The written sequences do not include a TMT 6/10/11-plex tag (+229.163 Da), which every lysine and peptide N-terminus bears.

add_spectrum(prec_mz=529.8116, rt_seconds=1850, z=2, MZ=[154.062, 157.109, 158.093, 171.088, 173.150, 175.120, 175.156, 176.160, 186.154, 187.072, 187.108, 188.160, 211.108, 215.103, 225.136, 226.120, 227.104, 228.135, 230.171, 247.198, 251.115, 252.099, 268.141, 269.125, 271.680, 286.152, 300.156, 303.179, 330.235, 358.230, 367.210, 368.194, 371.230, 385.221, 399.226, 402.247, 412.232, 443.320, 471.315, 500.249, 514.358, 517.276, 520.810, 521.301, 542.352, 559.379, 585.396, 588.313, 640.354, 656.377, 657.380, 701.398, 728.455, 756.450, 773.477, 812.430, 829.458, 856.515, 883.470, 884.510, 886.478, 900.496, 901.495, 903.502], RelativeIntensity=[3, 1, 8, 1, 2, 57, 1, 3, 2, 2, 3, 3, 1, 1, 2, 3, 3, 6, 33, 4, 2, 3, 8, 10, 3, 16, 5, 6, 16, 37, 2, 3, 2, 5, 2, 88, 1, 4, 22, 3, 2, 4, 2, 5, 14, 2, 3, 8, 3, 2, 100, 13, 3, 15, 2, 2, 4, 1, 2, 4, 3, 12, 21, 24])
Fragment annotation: 175.120 = y1 +R, 303.179 = y2 +Q, 402.247 = y3 +V, 517.276 = y4 +D, 588.313 = y5 +A, 701.398 = y6 +L, 358.230 = b1 +Q, 471.315 = b2 +L, 542.352 = b3 +A, 657.380 = b4 +D, 756.450 = b5 +V, 884.510 = b6 +Q, 157.109 = y1-H2O, 158.093 = y1-NH3, 286.152 = y2-NH3, 385.221 = y3-NH3, 500.249 = y4-NH3, 640.354 = b4-NH3, 330.235 = a1, 443.320 = a2, 514.358 = a3, 728.455 = a5, 856.515 = a6, 520.810 = p-H2O++, 521.301 = p-NH3++, 187.072 = int AD, 187.108 = int DV-CO, 215.103 = int DV, 228.135 = int VQ, 300.156 = int LAD, 399.226 = int LADV, 230.171 = intact tag
Leading candidate: QLADVQR (near certain, 99%)
Modified residues: only the fixed ones
Theoretical neutral mass: 1057.6083 Da
Precursor mass error: +0.3 ppm
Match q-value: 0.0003
Residues the ladder does not order: none

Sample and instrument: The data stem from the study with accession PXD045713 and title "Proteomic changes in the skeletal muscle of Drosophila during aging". Organism of origin: Drosophila melanogaster. Conditions of this sample: run type: fraction series; strain: w1118; material: thorax (skeletal muscle), male; mixed conditions: age 1 week and 8 weeks; fraction: 12. enzyme=trypsin. Spectra from Orbitrap Fusion, fragmentation method HCD.